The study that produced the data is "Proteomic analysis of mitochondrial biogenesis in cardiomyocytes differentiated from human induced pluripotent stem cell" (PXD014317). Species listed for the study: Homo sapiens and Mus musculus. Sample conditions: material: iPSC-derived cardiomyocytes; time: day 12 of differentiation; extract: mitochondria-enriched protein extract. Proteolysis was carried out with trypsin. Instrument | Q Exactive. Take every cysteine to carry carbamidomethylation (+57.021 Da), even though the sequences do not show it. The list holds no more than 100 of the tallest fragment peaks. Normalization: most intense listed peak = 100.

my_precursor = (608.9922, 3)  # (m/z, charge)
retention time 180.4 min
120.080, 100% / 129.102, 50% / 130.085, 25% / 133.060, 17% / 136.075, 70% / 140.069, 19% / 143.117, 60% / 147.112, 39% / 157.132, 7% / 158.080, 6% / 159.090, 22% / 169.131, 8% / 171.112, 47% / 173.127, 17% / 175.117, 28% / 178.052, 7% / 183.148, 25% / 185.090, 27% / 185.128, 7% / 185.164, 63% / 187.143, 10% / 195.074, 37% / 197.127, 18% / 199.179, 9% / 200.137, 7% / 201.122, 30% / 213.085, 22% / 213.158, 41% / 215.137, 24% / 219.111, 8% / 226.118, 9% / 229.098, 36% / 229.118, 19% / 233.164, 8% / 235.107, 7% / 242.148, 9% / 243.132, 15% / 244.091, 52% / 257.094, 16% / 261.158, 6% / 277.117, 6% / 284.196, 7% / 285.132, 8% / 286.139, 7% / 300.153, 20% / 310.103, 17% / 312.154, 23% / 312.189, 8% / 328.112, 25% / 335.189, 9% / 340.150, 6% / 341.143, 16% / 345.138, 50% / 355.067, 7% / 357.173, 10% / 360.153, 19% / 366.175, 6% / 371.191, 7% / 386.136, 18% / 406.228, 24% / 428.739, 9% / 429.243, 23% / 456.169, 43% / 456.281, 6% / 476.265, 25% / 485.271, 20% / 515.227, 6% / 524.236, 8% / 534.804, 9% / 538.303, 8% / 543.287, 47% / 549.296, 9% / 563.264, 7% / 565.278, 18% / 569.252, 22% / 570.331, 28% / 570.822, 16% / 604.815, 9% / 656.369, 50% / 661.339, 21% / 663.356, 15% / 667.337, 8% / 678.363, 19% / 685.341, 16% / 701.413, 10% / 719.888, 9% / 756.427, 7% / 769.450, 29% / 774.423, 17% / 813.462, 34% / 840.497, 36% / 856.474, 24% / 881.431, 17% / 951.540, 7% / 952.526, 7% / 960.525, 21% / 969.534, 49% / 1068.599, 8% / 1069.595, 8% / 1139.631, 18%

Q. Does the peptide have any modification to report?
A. Nope.

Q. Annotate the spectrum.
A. 147.112 y1, 335.189 y3, 406.228 y4, 543.287 y5, 656.369 y6, 769.450 y7, 840.497 y8, 969.534 y9, 485.271 y9++, 1068.599 y10, 534.804 y10++, 1139.631 y11, 570.331 y11++, 129.102 y1-H2O, 130.085 y1-NH3, 476.265 y9-H2O++, 213.085 b2-H2O, 328.112 b3-H2O, 456.169 b4-H2O, 569.252 b5-H2O, 284.196 internal-LVA, 300.153 internal-AVE, 345.138 internal-TDQ, 357.173 internal-DQL, 371.191 internal-AVEA, 1069.595 y10 isotope

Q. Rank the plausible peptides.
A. ETDQLVAVEALIHASTK
Assignment confidence: 99%

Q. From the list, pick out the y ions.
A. y1, y3, y4, y5, y6, y7, y8, y9, y10 and y11.

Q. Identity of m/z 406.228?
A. Ion y4 is the peak at m/z 406.228: the last 4 residues (ASTK), charge 1+.

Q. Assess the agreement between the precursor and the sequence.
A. Theoretical m/z = 608.9949, thus error = -4.4 ppm.

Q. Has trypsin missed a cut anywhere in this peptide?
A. It has none.